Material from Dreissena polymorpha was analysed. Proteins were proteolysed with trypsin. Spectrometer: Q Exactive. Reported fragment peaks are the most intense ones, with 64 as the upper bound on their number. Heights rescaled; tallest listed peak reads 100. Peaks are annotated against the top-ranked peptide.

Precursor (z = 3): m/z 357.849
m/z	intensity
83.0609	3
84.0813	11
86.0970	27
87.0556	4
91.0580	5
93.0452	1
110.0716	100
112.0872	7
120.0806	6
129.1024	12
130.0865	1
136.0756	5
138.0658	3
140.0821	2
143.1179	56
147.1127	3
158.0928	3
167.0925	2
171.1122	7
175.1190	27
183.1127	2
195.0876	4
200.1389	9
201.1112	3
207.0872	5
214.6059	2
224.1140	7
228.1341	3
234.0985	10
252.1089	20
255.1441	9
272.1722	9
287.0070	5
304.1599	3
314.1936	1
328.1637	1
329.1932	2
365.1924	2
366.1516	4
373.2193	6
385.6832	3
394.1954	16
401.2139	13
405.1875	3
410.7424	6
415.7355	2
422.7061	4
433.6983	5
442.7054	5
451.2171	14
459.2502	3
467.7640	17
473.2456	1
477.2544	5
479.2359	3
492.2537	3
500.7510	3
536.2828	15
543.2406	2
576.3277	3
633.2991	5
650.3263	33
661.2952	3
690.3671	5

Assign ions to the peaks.
175.1190  y1
272.1722  y2
373.2193  y3
536.2828  y4
650.3263  y5
394.1954  y6^2
422.7061  y7^2
451.2171  y8^2
500.7510  y9^2
171.1122  b2
228.1341  b3
158.0928  y1-NH3
255.1441  y2-NH3
633.2991  y5-NH3
385.6832  y6-NH3^2
442.7054  y8-NH3^2
143.1179  a2
200.1389  a3
167.0925  internal GH-CO
195.0876  internal GH
224.1140  internal HN-CO
252.1089  internal HN
366.1516  internal GGHN
87.0556  imm N
110.0716  imm H
112.0872  imm R-NH3
136.0756  imm Y

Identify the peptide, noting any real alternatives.
AVGGHNYTPR, probability 0.99

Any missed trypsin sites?
No.

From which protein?
Piwi (DPMN_150059, A0A9D4J1P3), residues 793 to 802.